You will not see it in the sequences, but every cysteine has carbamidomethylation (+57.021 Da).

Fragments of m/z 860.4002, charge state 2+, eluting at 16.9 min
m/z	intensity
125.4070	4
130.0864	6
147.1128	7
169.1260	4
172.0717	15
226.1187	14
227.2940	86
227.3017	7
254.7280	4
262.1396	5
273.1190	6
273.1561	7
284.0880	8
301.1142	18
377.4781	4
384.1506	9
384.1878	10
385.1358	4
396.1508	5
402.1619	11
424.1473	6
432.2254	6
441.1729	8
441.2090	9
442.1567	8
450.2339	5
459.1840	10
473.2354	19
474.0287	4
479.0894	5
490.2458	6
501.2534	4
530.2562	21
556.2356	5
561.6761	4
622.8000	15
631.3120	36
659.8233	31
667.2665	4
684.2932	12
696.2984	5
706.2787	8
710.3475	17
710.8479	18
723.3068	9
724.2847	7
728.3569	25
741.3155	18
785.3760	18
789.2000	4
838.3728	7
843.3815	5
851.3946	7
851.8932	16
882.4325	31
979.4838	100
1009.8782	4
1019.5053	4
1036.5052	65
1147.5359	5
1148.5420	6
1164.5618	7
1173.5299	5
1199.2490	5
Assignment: NGETGPQGPPGPTGPGGDK (secure, 99%)
Modifications: none; Elemental formula: C71H110N22O28; Calculated mass: 1718.7860 Da; Precursor mass error: -0.1 ppm; Intensity explained: 72%; Bonds covered: 14 of 18; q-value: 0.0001; Source protein: Collagen alpha-1(III) chain (COL3A1, P02461); Order not shown by the fragments: N1-G2, P12-T13, P15-G17
Labelled peaks: 130.0864 y1-NH3 | 147.1128 y1 | 172.0717 b2 | 226.1187 internal PQ | 262.1396 y2 | 273.1190 a3 | 284.0880 b3-NH3 | 301.1142 b3 | 384.1506 b4-H2O | 384.1878 y9-H2O^2+ | 385.1358 b4-NH3 | 402.1619 b4 | 441.1729 b5-H2O | 442.1567 b5-NH3 | 450.2339 internal PPGPT | 459.1840 b5 | 473.2354 y5 | 490.2458 y11^2+ | 530.2562 y6 | 556.2356 b6 | 622.8000 y14-NH3^2+ | 659.8233 y15^2+ | 667.2665 b7-NH3 | 684.2932 b7 | 710.3475 y16^2+ | 710.8479 y16^2+ 13C | 723.3068 b8-H2O | 724.2847 b8-NH3 | 728.3569 y8 | 741.3155 b8 | 785.3760 y9 | 838.3728 b9 | 851.3946 prec-H2O^2+ | 851.8932 prec-NH3^2+ | 882.4325 y10 | 979.4838 y11 | 1036.5052 y12 | 1147.5359 y13-NH3 | 1148.5420 y13-NH3 13C | 1164.5618 y13

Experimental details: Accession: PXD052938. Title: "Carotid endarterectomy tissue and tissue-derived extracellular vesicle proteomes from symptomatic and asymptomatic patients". Sample: Homo sapiens. Carotid endarterectomy specimens from symptomatic and asymptomatic patients were dissected into the maximally diseased plaque zone and adjacent marginal zones. Extracellular vesicles were isolated from each region and profiled by label-free proteomics alongside a subset of intact tissues. The aim is to see how the plaque vesicle proteome differs by symptom status and tissue region. The protease here was trypsin. MS2 spectra: HCD, acquired on Orbitrap Exploris 480.